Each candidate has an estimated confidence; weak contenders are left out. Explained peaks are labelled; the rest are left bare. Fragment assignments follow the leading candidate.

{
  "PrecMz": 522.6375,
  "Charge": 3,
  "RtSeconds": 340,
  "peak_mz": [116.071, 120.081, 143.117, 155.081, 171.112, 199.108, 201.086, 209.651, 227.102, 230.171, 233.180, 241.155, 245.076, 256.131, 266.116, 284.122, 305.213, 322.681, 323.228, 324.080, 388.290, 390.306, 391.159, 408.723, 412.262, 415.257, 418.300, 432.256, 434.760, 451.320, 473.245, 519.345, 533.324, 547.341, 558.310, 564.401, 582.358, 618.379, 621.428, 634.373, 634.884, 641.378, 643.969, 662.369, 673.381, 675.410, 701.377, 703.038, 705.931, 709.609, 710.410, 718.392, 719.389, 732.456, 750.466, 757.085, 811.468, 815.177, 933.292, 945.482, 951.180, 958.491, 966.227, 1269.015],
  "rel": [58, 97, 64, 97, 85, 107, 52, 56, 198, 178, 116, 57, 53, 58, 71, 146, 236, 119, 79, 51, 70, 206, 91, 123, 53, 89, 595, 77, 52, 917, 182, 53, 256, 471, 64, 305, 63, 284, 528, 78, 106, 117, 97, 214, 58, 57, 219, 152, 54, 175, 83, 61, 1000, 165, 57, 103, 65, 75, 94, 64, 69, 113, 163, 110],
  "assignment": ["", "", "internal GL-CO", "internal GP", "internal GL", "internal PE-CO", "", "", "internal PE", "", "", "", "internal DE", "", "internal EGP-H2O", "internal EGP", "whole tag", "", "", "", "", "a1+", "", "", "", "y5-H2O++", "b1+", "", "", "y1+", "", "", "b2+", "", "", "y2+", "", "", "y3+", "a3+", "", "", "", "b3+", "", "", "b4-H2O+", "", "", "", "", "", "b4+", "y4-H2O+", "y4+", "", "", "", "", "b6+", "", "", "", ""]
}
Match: [TMTpro]-IDEGPEGLK[TMTpro] - near certain
PTMs: a TMTpro tag on the N-terminus and a TMTpro tag on K9 | Formula: C57[13C]14H118N12[15N]4O22 | Monoisotopic mass: 1564.8958 Da | Precursor mass error: -3.3 ppm | Share of listed intensity explained: 57% | Bonds covered: 8 of 8 | Protein match: Glycerol-3-phosphate dehydrogenase 1-like protein (GPD1L, Q8N335) | Location: 124-132 | Species: Homo sapiens | Measured neutral mass: 1564.891 Da

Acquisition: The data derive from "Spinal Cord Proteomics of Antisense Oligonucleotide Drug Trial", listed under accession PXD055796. Organism: Homo sapiens. Sample conditions: run type: fraction series; material: spinal cord tissue; extract: high-pH reversed-phase peptide fraction; fraction: 60. The proteins had been digested by trypsin. Acquisition: HCD on Orbitrap Astral.